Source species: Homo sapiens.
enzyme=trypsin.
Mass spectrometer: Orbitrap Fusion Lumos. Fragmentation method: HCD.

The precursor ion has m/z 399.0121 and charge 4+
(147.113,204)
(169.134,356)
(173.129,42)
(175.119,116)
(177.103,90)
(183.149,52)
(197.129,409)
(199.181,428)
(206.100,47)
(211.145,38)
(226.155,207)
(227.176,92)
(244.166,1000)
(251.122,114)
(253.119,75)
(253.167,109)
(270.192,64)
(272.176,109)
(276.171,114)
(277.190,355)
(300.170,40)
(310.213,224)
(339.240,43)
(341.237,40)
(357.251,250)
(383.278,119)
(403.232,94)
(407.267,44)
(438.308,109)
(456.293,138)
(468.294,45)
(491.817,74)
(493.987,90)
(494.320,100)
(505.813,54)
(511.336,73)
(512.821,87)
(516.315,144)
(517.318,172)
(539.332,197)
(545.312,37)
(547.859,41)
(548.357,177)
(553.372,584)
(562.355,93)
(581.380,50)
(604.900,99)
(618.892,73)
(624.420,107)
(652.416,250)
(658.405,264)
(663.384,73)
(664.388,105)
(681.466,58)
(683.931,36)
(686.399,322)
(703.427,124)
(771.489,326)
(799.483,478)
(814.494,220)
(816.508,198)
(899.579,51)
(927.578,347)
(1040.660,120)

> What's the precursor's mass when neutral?
The expression (m/z − 1.00728) × 4 evaluates to 1592.019 Da.

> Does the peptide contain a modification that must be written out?
No modification to report.

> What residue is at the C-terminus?
Lysine, symbol K.

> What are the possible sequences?
ILIRPTAFKPVLPK [99%]

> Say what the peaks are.
244.166 [y2], 553.372 [y5], 199.181 [a2], 277.190 [y5++], 357.251 [y3], 310.213 [int PVL], 226.155 [y2-H2O], 147.113 [y1], 456.293 [y12+++], 1040.660 [b9], 383.278 [int LIR], 438.308 [y4-H2O], 494.320 [y13+++ M+1], 227.176 [b2], 493.987 [y13+++], 618.892 [b11++], 681.466 [y6], 899.579 [y8], 468.294 [int IRPT], 407.267 [int PVLP], 339.240 [y3-H2O], 341.237 [y6++], 545.312 [int PTAFK], 683.931 [y12++]

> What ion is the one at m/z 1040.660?
m/z 1040.660 = b9; the first 9 residues (ILIRPTAFK), charge 1+.

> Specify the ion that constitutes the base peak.
m/z 244.166, ion y2, the last 2 residues (PK), charge 1+.